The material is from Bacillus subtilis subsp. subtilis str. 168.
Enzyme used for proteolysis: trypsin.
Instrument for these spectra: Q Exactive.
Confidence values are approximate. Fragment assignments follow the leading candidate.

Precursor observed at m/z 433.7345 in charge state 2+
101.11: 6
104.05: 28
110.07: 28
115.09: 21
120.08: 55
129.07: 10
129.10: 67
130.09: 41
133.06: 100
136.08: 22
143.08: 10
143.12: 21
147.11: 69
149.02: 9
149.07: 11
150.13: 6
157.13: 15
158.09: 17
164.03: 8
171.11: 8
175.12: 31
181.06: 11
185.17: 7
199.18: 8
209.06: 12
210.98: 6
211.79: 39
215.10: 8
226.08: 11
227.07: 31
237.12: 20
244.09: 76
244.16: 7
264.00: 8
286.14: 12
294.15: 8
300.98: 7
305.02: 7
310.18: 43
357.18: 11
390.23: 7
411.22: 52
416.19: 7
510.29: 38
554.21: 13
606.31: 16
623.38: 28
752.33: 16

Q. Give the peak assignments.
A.
y_1 +K: 147.11
y_2 +Y: 310.18
y_3 +T: 411.22
y_4 +V: 510.29
y_5 +I: 623.38
b_2 +DQ: 244.09
b_3 +I: 357.18
y_1-18: 129.10
y_1-17: 130.09
b_2-18: 226.08
b_2-17: 227.07
immonium K: 101.11
immonium Y: 136.08

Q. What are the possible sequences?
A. DQIVTYK (prob. 0.99)

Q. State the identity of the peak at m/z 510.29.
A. Ion y_4 is the peak at m/z 510.29: the last 4 residues (VTYK), charge 1+.

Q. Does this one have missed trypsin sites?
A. None.

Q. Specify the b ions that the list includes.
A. b2 and b3.

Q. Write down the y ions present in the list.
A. y1, y2, y3, y4 and y5.